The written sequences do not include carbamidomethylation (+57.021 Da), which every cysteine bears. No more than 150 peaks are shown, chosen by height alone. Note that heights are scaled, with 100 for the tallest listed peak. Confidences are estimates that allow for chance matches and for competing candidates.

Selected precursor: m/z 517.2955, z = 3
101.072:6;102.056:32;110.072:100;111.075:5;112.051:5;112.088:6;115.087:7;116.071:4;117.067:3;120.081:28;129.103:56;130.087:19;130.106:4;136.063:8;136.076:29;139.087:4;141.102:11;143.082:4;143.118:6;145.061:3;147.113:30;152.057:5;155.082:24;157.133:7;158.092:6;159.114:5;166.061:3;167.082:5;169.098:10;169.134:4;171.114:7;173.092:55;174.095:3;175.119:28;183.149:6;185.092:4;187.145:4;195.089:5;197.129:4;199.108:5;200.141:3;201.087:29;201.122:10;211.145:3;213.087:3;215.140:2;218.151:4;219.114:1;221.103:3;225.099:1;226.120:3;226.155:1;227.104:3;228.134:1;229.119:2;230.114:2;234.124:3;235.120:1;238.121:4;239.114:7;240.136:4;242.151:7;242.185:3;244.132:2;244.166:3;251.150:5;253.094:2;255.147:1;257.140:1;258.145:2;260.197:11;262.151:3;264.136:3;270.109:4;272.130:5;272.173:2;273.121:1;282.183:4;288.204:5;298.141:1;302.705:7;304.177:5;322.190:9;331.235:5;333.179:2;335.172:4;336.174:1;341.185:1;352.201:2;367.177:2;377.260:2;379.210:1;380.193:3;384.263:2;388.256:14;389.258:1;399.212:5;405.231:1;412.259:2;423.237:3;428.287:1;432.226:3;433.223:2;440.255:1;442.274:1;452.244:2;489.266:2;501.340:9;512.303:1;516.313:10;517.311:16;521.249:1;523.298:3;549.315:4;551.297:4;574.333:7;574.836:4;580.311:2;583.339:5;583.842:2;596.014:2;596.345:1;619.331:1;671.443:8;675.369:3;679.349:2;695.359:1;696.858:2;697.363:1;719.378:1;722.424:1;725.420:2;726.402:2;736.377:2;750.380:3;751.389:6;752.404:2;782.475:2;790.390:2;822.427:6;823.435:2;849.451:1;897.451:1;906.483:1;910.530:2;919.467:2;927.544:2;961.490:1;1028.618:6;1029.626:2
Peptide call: AEAIHTQQGLLGALK
Confidence in the match: 99%
Calculated monoisotopic mass: 1548.8624 Da
Error: +1.5 ppm
Backbone bonds with an ion: 9 of 14
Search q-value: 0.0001
Source protein: sphingolipid C(9)-methyltransferase (NCU07859, Q7SBV0)
Protein positions: 488-502
Organism: Neurospora crassa
Precursor neutral mass: 1548.865 Da
Fragment ions: immonium H (110.072), y1-H2O (129.103), a2 (173.092), immonium E (102.056), y1 (147.113), b2 (201.087), y1-NH3 (130.087), y4 (388.256), y2 (260.197), internal AIH (322.190), y5 (501.340), y7 (671.443), y11-H2O++ (574.333), internal LGA (242.151), immonium Q (101.072), y10 (1028.618), y11++ (583.339), immonium H isotope (111.075), y3 (331.235), y11-H2O++ isotope (574.836), y1-H2O isotope (130.106), a2 isotope (174.095), internal AIHT (423.237), y2-H2O (242.185), internal QGLL (412.259), internal IHT (352.201), y11++ isotope (583.842), y9-NH3 (910.530), y10 isotope (1029.626), a3 (244.132), y8-NH3 (782.475), y4 isotope (389.258)

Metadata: In terms of species, the sample is from Neurospora crassa. Sample details: strain: FGSC 2489; genotype: wild type; medium: Vogel's salts, pre-grown on 2% sucrose; treatment: glucomannodextrins; dose: 2 mM; time: 2 minute; extract: IMAC phosphopeptide enrichment. Digestion enzyme: trypsin. Mass spectrometer used: Q Exactive.